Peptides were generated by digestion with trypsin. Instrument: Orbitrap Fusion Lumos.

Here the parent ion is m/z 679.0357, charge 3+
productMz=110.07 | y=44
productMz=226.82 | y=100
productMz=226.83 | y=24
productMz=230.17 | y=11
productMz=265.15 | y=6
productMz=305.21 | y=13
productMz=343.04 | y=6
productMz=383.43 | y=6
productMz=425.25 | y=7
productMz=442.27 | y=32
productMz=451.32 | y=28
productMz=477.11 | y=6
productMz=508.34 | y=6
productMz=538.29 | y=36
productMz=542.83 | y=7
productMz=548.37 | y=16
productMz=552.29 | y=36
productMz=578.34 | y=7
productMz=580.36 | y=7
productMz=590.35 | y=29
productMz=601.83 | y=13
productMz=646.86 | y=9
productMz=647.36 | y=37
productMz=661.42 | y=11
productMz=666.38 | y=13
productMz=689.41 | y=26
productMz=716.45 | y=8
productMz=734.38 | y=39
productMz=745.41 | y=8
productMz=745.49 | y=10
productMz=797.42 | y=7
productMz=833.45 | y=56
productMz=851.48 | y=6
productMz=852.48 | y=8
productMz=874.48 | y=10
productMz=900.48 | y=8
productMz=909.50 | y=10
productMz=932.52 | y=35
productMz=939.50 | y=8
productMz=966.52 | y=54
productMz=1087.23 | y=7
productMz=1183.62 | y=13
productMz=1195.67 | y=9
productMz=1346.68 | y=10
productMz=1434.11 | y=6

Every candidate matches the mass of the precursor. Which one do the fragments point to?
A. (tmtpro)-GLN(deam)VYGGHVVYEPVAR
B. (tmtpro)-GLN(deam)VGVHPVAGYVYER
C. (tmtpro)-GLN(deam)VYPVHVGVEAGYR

(tmtpro)-GLN(deam)VYGGHVVYEPVAR, option A.

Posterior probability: 0.95
Assigned peaks: 110.07 = imm H | 305.21 = whole tag | 425.25 = y(4)-NH3 | 442.27 = y(4) | 552.29 = b(8)++ | 590.35 = b(3) | 601.83 = b(9)++ | 661.42 = a(4) | 689.41 = b(4) | 734.38 = y(6) | 797.42 = b(12)++ | 833.45 = y(7) | 852.48 = b(5) | 909.50 = b(6) | 932.52 = y(8) | 966.52 = b(7) | 1183.62 = y(11) | 1346.68 = y(12)